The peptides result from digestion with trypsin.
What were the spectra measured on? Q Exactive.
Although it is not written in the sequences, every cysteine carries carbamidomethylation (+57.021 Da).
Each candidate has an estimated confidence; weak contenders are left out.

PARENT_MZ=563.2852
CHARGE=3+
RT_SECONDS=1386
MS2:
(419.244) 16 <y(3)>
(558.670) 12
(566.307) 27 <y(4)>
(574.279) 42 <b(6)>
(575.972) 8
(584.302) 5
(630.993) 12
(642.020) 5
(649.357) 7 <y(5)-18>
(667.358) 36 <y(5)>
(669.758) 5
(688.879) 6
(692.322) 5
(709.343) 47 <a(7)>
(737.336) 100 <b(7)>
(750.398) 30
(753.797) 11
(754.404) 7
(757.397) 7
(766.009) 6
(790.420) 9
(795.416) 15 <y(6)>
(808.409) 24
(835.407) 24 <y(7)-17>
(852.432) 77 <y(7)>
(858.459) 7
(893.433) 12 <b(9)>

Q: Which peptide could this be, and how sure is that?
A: RAMTGGYVGQTFFPR
Match confidence: almost certain
Other possibilities: none

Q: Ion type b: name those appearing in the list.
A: b6, b7 and b9.

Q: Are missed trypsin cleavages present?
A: Missed sites: 1, after R1.